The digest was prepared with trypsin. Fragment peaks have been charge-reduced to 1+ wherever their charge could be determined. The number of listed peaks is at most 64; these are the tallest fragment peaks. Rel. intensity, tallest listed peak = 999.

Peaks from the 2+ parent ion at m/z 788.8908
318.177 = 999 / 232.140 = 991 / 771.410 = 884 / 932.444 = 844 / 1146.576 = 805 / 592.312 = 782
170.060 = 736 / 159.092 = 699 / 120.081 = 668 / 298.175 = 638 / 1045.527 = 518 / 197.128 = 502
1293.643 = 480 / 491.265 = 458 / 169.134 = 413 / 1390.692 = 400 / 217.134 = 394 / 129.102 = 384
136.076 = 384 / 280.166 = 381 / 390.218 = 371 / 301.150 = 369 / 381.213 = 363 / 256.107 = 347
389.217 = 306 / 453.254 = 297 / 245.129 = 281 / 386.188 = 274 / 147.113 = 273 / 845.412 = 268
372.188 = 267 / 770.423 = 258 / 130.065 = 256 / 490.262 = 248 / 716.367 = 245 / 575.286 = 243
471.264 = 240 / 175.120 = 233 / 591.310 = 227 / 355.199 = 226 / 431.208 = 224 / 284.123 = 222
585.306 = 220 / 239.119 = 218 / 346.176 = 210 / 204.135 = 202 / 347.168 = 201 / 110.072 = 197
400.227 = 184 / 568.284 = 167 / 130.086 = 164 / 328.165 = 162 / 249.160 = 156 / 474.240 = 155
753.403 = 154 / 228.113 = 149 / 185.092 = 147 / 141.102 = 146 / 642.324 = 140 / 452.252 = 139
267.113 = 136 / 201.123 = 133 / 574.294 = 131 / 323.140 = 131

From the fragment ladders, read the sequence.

The precursor, m/z 788.8908 with charge state 2+, has neutral mass 1575.767 Da.

y ions in order from the C-terminus, measured from water plus a proton (19.018):
y1 175.120: +156.102 = R
y2 232.140: +57.020 = G
y3 347.168: +115.028 = D
y(n) 716.367: +369.199 = a gap that this step does not resolve
y(n) 845.412: +129.045 = E
y(n) 932.444: +87.032 = S
y(n) 1045.527: +113.083 = L/I
y(n) 1146.576: +101.049 = T
y(n) 1293.643: +147.067 = F
y(n) 1390.692: +97.049 = P
MH+ minus the last y ion: 186.08 = W

That gives WPFTLSE(369.199 Da)DGR; these steps do not settle the rest. Any L could be I.

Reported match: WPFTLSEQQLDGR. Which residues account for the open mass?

QQL accounts for the 369.199 gap (calc. 369.201).
Peptide mass: 1575.768 Da (calculated).

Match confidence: 0.99
Peak assignments: 120.08: imm(F); 159.09: imm(W); 175.12: y1; 232.14: y2; 328.17: int. PFT-H2O; 346.18: int. PFT; 347.17: y3; 431.21: b3; 716.37: y6; 845.41: y7; 932.44: y8; 1045.53: y9; 1146.58: y10; 1293.64: y11; 1390.69: y12